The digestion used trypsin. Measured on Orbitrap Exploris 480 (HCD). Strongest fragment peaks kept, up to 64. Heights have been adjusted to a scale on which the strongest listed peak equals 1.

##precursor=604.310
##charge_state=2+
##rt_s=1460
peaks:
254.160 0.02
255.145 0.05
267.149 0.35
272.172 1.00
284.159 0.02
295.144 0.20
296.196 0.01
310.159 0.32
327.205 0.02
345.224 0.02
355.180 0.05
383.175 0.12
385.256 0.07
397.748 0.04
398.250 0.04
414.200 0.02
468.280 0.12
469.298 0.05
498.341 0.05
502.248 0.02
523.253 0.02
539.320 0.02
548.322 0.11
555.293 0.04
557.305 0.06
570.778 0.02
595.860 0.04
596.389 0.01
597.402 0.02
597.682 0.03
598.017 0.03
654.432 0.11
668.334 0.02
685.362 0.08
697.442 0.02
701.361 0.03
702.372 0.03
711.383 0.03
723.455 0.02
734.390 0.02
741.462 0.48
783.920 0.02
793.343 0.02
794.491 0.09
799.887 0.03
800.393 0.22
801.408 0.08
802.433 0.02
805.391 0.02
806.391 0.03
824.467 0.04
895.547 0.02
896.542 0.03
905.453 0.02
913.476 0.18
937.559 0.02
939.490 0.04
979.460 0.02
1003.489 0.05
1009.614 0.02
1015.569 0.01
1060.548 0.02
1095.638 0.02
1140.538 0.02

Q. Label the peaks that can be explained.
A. y2+ at 272.172; y5+ at 557.305; y6+ at 685.362; y7+ at 800.393; y8+ at 913.476; y9+ at 1060.548; b2+ at 295.144; b4+ at 523.253; y2-H2O+ at 254.160; y2-NH3+ at 255.145; y6-NH3+ at 668.334; a2+ at 267.149; int IDQG at 414.200

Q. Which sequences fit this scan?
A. FFIDQGIDPR (0.99)